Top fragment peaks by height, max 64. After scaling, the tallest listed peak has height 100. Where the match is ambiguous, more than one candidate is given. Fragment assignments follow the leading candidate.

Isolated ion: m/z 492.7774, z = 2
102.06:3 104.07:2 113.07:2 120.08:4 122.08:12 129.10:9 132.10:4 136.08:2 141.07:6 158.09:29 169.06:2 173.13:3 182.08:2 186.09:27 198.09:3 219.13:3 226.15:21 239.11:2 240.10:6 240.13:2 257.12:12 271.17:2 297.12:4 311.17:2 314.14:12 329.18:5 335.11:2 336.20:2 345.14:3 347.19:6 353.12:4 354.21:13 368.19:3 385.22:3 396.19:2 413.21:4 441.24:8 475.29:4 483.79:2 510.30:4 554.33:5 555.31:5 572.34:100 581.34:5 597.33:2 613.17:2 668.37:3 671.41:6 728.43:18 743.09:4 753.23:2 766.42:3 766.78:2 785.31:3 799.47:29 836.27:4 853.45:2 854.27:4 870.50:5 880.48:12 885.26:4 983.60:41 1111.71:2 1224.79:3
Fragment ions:
mz,ion
132.10,y1
219.13,y2
347.19,y3
475.29,y4
572.34,y5
671.41,y6
728.43,y7
799.47,y8
870.50,y9
186.09,b2
257.12,b3
314.14,b4
413.21,b5
766.42,b8
853.45,b9
329.18,y3-H2O
554.33,y5-H2O
555.31,y5-NH3
169.06,b2-NH3
239.11,b3-H2O
240.10,b3-NH3
297.12,b4-NH3
396.19,b5-NH3
311.17,b7-NH3²⁺
158.09,a2
385.22,a5
226.15,internal PK
354.21,internal PKQ
441.24,internal PKQS
Suggested sequence: NAAGVPKQSL
Conf.: 0.99
Modifications: none
Calculated mass: 983.5400 Da
Share of listed intensity explained: 68%
Cleavages seen: 9 of 9
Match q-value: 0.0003
Protein match: Histone acetyltransferase KAT6A (KAT6A, Q92794)
Precursor neutral mass: 983.540 Da

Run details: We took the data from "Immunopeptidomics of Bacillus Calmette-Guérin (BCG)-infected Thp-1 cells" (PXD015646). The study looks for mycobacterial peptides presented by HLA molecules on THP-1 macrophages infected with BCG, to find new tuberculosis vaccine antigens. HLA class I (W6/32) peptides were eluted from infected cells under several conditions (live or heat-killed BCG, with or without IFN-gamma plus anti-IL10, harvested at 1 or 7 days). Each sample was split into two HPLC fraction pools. No protease step here; the peptides were measured undigested. Data were collected on Orbitrap Fusion Lumos.